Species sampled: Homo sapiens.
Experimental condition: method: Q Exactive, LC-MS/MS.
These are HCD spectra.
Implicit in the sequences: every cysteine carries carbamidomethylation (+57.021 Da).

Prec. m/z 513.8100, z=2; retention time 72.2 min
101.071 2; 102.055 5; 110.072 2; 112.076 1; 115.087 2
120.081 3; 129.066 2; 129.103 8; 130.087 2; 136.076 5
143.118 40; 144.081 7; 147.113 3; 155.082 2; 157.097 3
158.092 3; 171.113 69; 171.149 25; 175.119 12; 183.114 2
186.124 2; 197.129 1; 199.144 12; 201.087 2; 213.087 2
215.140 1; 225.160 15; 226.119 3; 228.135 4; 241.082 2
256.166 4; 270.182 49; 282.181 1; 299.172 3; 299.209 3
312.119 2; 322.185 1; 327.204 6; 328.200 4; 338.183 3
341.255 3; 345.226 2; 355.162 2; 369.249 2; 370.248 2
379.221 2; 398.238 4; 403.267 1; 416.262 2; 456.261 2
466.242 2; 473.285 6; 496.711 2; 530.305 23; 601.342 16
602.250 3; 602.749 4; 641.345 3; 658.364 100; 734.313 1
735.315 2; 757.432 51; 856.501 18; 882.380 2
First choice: AVVVGAGGAGLR
Estimated probability: 99%
Competing matches: none
PTMs: none
Chemical formula: C44H79N15O13
Theoretical neutral mass: 1025.5982 Da
Mass error: +7.1 ppm
Share of listed intensity explained: 83%
Protein: Succinate dehydrogenase [ubiquinone] flavoprotein subunit, mitochondrial (SDHA, P31040)
Assigned peaks:
101.07 internal-GA-CO
129.07 internal-GA
129.10 internal-VG-CO
143.12 a2+
157.10 internal-VG
158.09 y1-NH3+
171.11 b2+
171.15 internal-VV-CO
175.12 y1+
199.14 internal-VV
228.14 internal-VGA
256.17 internal-VVG
270.18 b3+
299.17 internal-GAGL
327.20 internal-VVGA
328.20 y3-NH3+
341.26 a4+
345.23 y3+
369.25 b4+
379.22 y9++
416.26 y4+
456.26 y5-NH3+
473.29 y5+
530.31 y6+
601.34 y7+
658.36 y8+
757.43 y9+
856.50 y10+